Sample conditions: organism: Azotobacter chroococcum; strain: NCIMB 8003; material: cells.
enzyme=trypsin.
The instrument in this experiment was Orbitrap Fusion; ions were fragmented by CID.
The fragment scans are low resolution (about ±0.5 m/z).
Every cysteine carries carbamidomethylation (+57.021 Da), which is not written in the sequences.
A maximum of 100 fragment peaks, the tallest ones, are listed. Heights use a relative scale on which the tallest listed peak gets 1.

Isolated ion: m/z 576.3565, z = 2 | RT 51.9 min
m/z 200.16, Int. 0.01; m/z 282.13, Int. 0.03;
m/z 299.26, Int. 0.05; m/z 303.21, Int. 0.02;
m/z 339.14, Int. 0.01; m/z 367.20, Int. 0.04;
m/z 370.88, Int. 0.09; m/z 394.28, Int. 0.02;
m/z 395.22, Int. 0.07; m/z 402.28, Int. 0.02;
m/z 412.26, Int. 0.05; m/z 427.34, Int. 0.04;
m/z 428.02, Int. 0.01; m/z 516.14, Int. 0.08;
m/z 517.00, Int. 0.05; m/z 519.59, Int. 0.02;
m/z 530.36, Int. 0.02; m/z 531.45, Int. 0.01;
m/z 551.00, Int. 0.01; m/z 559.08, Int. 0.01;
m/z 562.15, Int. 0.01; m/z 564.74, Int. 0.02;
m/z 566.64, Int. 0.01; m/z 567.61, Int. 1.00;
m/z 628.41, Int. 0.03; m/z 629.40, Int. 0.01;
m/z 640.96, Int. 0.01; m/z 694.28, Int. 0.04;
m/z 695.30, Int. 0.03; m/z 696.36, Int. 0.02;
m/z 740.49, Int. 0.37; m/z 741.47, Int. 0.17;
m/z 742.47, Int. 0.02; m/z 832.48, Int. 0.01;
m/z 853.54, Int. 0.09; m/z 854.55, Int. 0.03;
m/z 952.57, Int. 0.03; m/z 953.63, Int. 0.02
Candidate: QAVLPLQVGAR 99%
PTMs: none
Formula: C51H90N16O14
Share of listed intensity explained: 81%
Backbone bonds with an ion: 6 of 10
Annotated peaks:
b3-NH3	282.13
b3	299.26
y3	303.21
y7 2+	370.88
b4-NH3	395.22
y4	402.28
b4	412.26
y8 2+	427.34
y5	530.36
parent-H2O 2+	567.61
y7	740.49
y7 iso1	741.47
y8	853.54
y8 iso1	854.55
y9	952.57
y9 iso1	953.63